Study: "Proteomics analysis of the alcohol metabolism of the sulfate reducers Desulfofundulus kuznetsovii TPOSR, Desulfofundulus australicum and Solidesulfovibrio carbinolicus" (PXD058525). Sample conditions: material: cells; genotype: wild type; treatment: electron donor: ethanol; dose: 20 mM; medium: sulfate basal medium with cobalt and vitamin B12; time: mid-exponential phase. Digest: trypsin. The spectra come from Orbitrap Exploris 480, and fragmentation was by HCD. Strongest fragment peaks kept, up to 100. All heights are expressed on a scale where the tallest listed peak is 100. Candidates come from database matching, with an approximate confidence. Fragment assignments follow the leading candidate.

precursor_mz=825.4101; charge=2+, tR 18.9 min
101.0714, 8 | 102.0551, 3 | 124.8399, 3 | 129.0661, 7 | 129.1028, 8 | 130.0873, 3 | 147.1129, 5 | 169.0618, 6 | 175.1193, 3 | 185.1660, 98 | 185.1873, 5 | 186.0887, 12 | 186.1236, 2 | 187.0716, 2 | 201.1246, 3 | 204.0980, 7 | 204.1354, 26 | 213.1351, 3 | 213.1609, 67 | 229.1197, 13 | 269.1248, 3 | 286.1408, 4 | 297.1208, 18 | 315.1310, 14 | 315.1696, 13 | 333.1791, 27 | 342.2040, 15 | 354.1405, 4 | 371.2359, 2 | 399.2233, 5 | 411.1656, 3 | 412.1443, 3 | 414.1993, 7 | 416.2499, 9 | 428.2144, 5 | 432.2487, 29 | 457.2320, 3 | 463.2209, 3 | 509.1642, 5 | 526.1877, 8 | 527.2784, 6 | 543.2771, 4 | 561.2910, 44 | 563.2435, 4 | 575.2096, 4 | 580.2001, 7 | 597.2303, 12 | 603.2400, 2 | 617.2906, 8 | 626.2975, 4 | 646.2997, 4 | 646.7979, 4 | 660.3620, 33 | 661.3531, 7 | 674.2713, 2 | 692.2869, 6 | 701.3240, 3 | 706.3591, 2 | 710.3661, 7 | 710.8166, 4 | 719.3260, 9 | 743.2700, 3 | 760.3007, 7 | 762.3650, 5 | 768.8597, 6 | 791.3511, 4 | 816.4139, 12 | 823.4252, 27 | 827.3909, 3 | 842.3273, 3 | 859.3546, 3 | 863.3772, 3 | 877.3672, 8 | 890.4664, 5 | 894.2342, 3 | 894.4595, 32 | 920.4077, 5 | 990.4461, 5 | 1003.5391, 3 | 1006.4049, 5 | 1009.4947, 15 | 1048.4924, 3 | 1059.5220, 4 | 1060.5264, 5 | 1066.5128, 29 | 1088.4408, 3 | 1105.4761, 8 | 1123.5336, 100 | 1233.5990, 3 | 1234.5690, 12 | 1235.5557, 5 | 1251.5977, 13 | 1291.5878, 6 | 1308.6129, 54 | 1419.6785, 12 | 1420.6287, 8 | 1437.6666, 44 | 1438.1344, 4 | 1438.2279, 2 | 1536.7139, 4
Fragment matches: 147.1129 (y(1)); 204.1354 (y(2)); 333.1791 (y(3)); 432.2487 (y(4)); 561.2910 (y(5)); 660.3620 (y(6)); 823.4252 (y(7)); 894.4595 (y(8)); 1009.4947 (y(9)); 1066.5128 (y(10)); 1123.5336 (y(11)); 1251.5977 (y(12)); 626.2975 (y(12)^2+); 1308.6129 (y(13)); 1437.6666 (y(14)); 719.3260 (y(14)^2+); 1536.7139 (y(15)); 768.8597 (y(15)^2+); 213.1609 (b(2)); 342.2040 (b(3)); 399.2233 (b(4)); 527.2784 (b(5)); 827.3909 (b(9)); 990.4461 (b(10)); 129.1028 (y(1)-H2O); 130.0873 (y(1)-NH3); 186.1236 (y(2)-H2O); 315.1696 (y(3)-H2O); 543.2771 (y(5)-H2O); 1048.4924 (y(10)-H2O); 1233.5990 (y(12)-H2O); 1234.5690 (y(12)-NH3); 617.2906 (y(12)-H2O^2+); 1291.5878 (y(13)-NH3); 646.2997 (y(13)-NH3^2+); 1420.6287 (y(14)-NH3); 710.8166 (y(14)-NH3^2+); 185.1660 (a(2)); 816.4139 (precursor-H2O^2+); 169.0618 (int. EG-H2O); 186.0887 (int. GQ); 187.0716 (int. EG); 201.1246 (int. VE-CO); 229.1197 (int. VE); 286.1408 (int. VEG); 297.1208 (int. EGQ-H2O); 315.1310 (int. EGQ); 414.1993 (int. VEGQ); 457.2320 (int. VEVE); 463.2209 (int. AYVE); 101.0714 (Imm-Q); 102.0551 (Imm-E); 646.7979 (y(13)-NH3^2+ M+1)
Interpretation: IVEGQGGDAYVEVEGK, 0.99
Molecular formula: C71H112N18O27 | Calculated mass: 1648.7944 Da | Error: +6.8 ppm | Bonds covered: 15 of 15 | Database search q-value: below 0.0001 | Source protein: Chaperone protein DnaK (dnaK, A0A4P6HJ80) | Order not shown by the fragments: none